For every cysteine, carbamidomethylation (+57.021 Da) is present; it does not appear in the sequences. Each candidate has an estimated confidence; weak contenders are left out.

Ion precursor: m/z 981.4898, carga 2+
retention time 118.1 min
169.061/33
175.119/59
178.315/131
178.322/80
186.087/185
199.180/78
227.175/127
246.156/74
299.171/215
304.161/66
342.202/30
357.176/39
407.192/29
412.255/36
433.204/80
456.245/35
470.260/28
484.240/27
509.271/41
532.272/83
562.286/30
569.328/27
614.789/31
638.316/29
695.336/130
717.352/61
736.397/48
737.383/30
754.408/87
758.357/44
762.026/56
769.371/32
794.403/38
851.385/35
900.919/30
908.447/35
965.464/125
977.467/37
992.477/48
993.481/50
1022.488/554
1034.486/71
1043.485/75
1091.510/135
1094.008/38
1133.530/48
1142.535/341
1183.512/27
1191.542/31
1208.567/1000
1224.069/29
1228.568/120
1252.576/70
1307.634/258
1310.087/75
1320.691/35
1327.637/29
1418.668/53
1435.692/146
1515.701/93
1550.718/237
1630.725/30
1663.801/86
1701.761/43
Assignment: GQLLDQVWGGNVYVEER
Assignment confidence: almost certain, 99%
Mods: none
Formula: C87H132N24O28
Mass error: +0.4 ppm
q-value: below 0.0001
Observed mass: 1960.965 Da
Residues the ladder does not order: G1-Q2
Peak annotations:
169.061/33 b2-NH3
175.119/59 y1
178.315/131 ?
178.322/80 ?
186.087/185 b2
199.180/78 internal LL-CO
227.175/127 internal LL
246.156/74 ?
299.171/215 b3
304.161/66 y2
342.202/30 internal LLD
357.176/39 internal LDQ
407.192/29 ?
412.255/36 b4
433.204/80 y3
456.245/35 internal LDQV
470.260/28 internal QLLD
484.240/27 ?
509.271/41 b5-H2O
532.272/83 y4
562.286/30 ?
569.328/27 ?
614.789/31 ?
638.316/29 b6-NH3
695.336/130 y5
717.352/61 ?
736.397/48 b7-H2O
737.383/30 b7-NH3
754.408/87 b7
758.357/44 ?
762.026/56 ?
769.371/32 ?
794.403/38 y6
851.385/35 ?
900.919/30 ?
908.447/35 y7
965.464/125 y8
977.467/37 ?
992.477/48 ?
993.481/50 ?
1022.488/554 y9
1034.486/71 ?
1043.485/75 ?
1091.510/135 ?
1094.008/38 ?
1133.530/48 ?
1142.535/341 ?
1183.512/27 ?
1191.542/31 y10-NH3
1208.567/1000 y10
1224.069/29 ?
1228.568/120 ?
1252.576/70 ?
1307.634/258 y11
1310.087/75 ?
1320.691/35 ?
1327.637/29 ?
1418.668/53 y12-NH3
1435.692/146 y12
1515.701/93 ?
1550.718/237 y13
1630.725/30 ?
1663.801/86 y14
1701.761/43 ?

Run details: Sample details: organism: Homo sapiens; method: Orbitrap Fusion Lumos, trypsin digest, EThcD. For digestion, trypsin was used. Acquired with HCD fragmentation.